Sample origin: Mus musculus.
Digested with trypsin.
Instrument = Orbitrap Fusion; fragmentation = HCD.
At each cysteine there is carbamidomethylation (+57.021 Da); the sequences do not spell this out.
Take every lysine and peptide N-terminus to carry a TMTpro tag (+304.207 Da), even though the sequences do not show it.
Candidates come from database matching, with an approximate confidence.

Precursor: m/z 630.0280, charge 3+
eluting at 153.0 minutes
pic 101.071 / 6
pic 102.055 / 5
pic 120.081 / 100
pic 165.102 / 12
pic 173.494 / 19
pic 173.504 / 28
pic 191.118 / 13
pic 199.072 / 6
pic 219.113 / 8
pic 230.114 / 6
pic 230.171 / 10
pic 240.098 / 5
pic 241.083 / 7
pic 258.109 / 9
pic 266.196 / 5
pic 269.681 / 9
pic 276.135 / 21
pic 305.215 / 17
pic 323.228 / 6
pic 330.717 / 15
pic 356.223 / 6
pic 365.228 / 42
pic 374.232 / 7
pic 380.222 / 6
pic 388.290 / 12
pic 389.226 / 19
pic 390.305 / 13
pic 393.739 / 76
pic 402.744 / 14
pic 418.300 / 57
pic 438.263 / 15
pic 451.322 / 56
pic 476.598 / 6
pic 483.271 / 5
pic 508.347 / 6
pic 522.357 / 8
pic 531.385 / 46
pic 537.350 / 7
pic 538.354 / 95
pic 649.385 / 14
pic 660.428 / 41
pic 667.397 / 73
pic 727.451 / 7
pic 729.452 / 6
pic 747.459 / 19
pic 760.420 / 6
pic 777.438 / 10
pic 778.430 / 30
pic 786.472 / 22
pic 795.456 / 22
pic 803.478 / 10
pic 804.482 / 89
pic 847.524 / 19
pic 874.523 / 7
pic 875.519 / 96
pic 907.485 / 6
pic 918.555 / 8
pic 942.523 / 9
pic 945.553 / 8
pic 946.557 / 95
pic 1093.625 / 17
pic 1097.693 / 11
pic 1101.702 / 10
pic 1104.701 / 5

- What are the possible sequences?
  LLSAWMTGWSK
Probability correct: 0.95
Close rivals: n/a

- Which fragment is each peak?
  269.681: y2++
305.215: whole tag
390.305: a1
418.300: b1
451.322: y1
531.385: b2
538.354: y2

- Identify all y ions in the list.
  y1 and y2.

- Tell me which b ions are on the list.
  b1 and b2.